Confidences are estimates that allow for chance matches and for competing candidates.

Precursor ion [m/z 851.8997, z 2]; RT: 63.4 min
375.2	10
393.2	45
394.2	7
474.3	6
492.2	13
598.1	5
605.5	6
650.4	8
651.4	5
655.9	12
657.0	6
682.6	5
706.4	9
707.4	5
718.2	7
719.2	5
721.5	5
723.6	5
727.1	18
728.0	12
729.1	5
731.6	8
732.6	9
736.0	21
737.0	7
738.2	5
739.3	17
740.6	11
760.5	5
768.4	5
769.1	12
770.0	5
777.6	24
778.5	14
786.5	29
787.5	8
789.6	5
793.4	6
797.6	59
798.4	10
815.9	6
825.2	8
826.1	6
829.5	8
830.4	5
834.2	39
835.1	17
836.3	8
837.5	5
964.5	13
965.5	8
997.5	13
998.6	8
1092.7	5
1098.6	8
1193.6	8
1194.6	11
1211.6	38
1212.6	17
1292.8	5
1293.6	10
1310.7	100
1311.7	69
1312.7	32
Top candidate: DLHNMQNGSTLVC(+57.02)TL
How sure: firm, 99%
Mods: carbamidomethylation on C13
Precursor mass error: +2.0 ppm
Intensity explained: 54%
Bonds covered: 9 of 14
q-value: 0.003
Precursor neutral mass: 1701.785 Da
Peptide ends: one end was not made by the enzyme
Ion assignments: 375.2 = y3-H2O; 393.2 = y3; 394.2 = y3 iso1; 474.3 = y4-H2O; 492.2 = y4; 655.9 = b12²⁺; 706.4 = y6; 707.4 = y6 iso1; 721.5 = b6-H2O; 736.0 = b13²⁺; 739.3 = b6; 786.5 = b14²⁺; 793.4 = y7; 964.5 = y9; 965.5 = y9 iso1; 997.5 = b9; 998.6 = b9 iso1; 1092.7 = y10; 1098.6 = b10; 1193.6 = b11-H2O; 1194.6 = b11-NH3; 1211.6 = b11; 1212.6 = b11 iso1; 1293.6 = b12-NH3; 1310.7 = b12; 1311.7 = b12 iso1

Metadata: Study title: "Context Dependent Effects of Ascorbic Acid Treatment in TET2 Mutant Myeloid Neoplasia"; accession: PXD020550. Sample source (organism): Homo sapiens. Enzyme: trypsin. Instrument: LTQ Orbitrap Elite; fragmentation: CID. MS2 resolution: low (0.5 m/z tolerance).